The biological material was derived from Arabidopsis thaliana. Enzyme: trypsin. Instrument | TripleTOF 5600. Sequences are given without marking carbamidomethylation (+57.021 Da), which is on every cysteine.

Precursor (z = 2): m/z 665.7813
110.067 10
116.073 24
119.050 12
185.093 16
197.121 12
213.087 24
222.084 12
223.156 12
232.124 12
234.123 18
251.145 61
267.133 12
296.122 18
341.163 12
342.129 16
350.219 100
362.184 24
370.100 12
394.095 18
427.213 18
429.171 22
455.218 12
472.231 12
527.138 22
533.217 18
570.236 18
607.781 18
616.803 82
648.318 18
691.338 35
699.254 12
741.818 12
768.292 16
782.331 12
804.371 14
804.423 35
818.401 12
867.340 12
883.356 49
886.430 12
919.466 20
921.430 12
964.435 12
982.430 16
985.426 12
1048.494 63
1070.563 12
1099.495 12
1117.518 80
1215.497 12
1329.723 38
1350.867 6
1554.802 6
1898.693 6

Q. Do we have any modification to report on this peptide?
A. Yes. To be listed: phosphorylation on S10.

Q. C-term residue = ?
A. It is proline (P).

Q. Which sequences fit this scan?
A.
#1 LHVPDEIDES(ph)P | almost certain

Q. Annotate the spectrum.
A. 350.22 -> b3 | 616.80 -> prec-H3PO4++ | 1117.52 -> b10-H3PO4 | 1048.49 -> b9 | 883.36 -> y8-H3PO4 | 804.42 -> b7 | 691.34 -> b6 | 116.07 -> y1 | 213.09 -> PD internal | 527.14 -> y4 | 919.47 -> b8 | 394.10 -> y3-H2O | 185.09 -> y2-H3PO4 | 342.13 -> PDE internal | 982.43 -> y9-H3PO4 | 223.16 -> a2 | 1215.50 -> b10

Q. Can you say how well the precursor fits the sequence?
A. Theoretical m/z = 665.7818, thus error = -0.7 ppm.

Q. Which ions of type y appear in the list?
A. y1 and y4.